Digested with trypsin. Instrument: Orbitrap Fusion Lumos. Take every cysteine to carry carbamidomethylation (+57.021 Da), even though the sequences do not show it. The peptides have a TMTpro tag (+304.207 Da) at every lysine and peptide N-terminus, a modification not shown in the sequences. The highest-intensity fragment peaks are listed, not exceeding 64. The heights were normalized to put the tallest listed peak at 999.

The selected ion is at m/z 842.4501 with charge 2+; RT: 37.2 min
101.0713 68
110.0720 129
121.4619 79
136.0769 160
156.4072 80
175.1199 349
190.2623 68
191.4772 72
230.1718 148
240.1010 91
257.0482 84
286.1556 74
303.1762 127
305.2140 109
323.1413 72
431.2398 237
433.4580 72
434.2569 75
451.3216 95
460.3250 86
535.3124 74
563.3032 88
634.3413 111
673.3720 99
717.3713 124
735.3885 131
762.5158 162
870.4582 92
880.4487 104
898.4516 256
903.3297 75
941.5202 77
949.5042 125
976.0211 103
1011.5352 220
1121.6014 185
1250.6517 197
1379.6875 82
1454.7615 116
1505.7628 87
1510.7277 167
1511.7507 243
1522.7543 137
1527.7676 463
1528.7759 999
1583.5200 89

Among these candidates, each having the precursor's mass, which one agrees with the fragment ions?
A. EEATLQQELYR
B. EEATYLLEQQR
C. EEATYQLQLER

Option B.

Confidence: secure
Peaks accounted for: 101.07 (imm. Q), 136.08 (imm. Y), 175.12 (y1), 286.16 (y2-NH3), 303.18 (y2), 305.21 (intact tag), 431.24 (y3), 434.26 (b1), 535.31 (a2), 563.30 (b2), 634.34 (b3), 673.37 (y5), 717.37 (b4-H2O), 735.39 (b4), 870.46 (a5), 880.45 (b5-H2O), 898.45 (b5), 949.50 (y7), 1011.54 (b6), 1121.60 (y9), 1250.65 (y10)